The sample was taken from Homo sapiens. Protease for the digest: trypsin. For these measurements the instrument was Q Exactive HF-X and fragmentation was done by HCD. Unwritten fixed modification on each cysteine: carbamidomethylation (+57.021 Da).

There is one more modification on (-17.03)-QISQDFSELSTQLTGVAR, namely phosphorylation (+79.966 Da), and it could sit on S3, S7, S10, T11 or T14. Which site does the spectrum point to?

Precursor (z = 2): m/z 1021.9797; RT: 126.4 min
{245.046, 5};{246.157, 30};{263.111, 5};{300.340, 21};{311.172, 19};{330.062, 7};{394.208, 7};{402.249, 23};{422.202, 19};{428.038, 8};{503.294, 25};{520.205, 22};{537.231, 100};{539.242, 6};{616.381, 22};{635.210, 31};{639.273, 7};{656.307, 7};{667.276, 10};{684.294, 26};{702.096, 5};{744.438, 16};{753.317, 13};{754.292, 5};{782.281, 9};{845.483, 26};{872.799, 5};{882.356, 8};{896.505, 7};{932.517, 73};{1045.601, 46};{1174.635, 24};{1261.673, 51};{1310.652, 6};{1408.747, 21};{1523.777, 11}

Localized to S3: (-17.03)-QIS(+79.97)QDFSELSTQLTGVAR. The modification must be on S3, not on S7, to fit b5 at 635.210, y12 at 1261.673 and y13 at 1408.747. Localization to S3 is in line with y9 at 932.517, y10 at 1045.601 and y12 at 1261.673; localization to S10 is not. Placement on S3 fits y9 at 932.517, y10 at 1045.601 and y12 at 1261.673; placement on T11 does not.

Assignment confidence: confident
Marked peaks:
537.231  b5-H3PO4
932.517  y9
1261.673  y12
1045.601  y10
635.210  b5
246.157  y2
845.483  y8
684.294  b6-H3PO4
503.294  y5
1174.635  y11
402.249  y4
616.381  y6
1408.747  y13
422.202  b4-H3PO4
744.438  y7
1523.777  y14
782.281  b6